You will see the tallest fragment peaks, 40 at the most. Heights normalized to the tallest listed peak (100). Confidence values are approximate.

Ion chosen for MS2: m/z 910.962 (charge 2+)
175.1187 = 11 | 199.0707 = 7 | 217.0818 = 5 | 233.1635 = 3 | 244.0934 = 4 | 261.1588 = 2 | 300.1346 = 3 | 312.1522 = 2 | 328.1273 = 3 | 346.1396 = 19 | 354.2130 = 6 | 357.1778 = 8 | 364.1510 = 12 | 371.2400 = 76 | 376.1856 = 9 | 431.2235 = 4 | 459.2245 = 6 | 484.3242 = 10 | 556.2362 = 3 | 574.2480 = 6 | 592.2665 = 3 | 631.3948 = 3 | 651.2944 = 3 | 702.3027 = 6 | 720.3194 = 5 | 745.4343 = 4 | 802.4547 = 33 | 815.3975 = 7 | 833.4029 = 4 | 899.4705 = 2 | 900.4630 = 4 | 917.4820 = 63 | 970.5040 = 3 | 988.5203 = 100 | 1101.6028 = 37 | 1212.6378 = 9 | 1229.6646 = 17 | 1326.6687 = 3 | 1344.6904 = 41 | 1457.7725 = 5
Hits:
* ESFLDQLAN[Deamidated]GNFIPVR (secure)
PTMs: deamidation on N9
Calculated mass: 1819.9105 Da
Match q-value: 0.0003
Protein match: Redoxin domain protein (Fjoh_4551, A5FB72)
Location: 66-81
Taxon: Flavobacterium johnsoniae
Stretches of unproven order: E1-S2, P14-V15
Assigned peaks:
y1 175.1187
b2-18 199.0707
b2 217.0818
internal FL-28 233.1635
internal DQ 244.0934
internal FL 261.1588
b3-18 346.1396
y3-17 354.2130
internal LDQ 357.1778
b3 364.1510
y3 371.2400
internal FLD 376.1856
b4-18 459.2245
y4 484.3242
b5-18 574.2480
b5 592.2665
y5 631.3948
b6-18 702.3027
b6 720.3194
y6 745.4343
y7 802.4547
b7-18 815.3975
b7 833.4029
y8-17 900.4630
y8 917.4820
y9 988.5203
y10 1101.6028
y11-17 1212.6378
y11 1229.6646
y12-18 1326.6687
y12 1344.6904
y13 1457.7725

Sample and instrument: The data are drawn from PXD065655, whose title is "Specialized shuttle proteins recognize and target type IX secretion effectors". Species of origin: Flavobacterium johnsoniae. Peptides were produced with trypsin as the protease. Measurements were performed with Q Exactive Plus as the instrument. Fragment m/z values are singly charged equivalents where a charge could be assigned, and as recorded otherwise.